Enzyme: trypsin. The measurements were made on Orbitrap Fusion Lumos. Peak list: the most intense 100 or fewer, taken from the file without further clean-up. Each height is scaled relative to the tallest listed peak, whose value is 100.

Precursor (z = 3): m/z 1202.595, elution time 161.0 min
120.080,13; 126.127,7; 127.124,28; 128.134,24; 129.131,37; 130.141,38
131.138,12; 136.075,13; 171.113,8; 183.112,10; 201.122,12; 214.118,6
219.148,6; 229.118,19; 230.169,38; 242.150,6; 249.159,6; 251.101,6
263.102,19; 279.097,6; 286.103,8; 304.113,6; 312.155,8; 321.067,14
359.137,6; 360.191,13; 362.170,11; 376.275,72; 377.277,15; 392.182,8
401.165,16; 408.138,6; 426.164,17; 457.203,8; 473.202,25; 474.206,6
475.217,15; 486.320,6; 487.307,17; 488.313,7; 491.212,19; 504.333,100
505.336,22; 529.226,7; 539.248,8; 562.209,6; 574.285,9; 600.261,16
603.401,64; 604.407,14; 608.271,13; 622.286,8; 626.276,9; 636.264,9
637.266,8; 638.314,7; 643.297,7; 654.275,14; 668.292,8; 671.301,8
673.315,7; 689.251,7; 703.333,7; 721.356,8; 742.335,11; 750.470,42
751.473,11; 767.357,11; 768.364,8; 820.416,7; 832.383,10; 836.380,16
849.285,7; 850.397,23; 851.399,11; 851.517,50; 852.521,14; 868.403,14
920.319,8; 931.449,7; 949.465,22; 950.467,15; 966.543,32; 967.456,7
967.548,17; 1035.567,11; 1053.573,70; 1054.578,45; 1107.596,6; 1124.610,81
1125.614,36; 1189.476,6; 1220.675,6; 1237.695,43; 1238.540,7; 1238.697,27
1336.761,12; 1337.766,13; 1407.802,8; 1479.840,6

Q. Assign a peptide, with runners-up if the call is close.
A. EVFDYLTVLQC(cam)C(cam)PTSDGAAAAVLASDTFVQK(tmt) 0.99

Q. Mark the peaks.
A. 120.080 immonium F, 126.127 reporter, 127.124 reporter, 128.134 reporter, 129.131 reporter, 130.141 reporter, 131.138 reporter, 136.075 immonium Y, 171.113 internal AV, 201.122 a2, 214.118 internal AAA, 229.118 b2, 230.169 tag ion, 242.150 internal LQ, 251.101 internal DY-CO, 263.102 internal FD, 279.097 internal DY, 286.103 internal TSD-H2O, 304.113 internal TSD, 321.067 internal C(cam)C(cam), 359.137 internal C(cam)PT, 362.170 internal VFD, 376.275 y1, 377.277 y1 M+1, 392.182 internal DYL, 401.165 internal PTSD, 426.164 internal FDY, 473.202 b4-H2O, 474.206 b4-H2O M+1, 486.320 y2-H2O, 487.307 y2-NH3, 488.313 y2-NH3 M+1, 491.212 b4, 504.333 y2, 505.336 y2 M+1, 529.226 internal PTSDGA, 539.248 internal FDYL, 562.209 internal LQC(cam)C(cam), 603.401 y3, 604.407 y3 M+1, 626.276 a5, 636.264 b5-H2O, 654.275 b5, 750.470 y4, 751.473 y4 M+1, 767.357 b6, 768.364 b6 M+1, 850.397 b7-H2O, 851.399 b7-H2O M+1, 851.517 y5, 852.521 y5 M+1, 868.403 b7, 949.465 b8-H2O, 950.467 b8-H2O M+1, 966.543 y6, 967.548 y6 M+1, 1035.567 y7-H2O, 1053.573 y7, 1054.578 y7 M+1, 1124.610 y8, 1125.614 y8 M+1, 1220.675 y9-NH3, 1237.695 y9, 1238.697 y9 M+1, 1336.761 y10, 1337.766 y10 M+1, 1407.802 y11

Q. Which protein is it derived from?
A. Sterol carrier protein 2 (SCP2, A0ABI7ZBT2), residues 232 to 262.

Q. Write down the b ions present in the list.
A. b2, b4, b5, b6 and b7.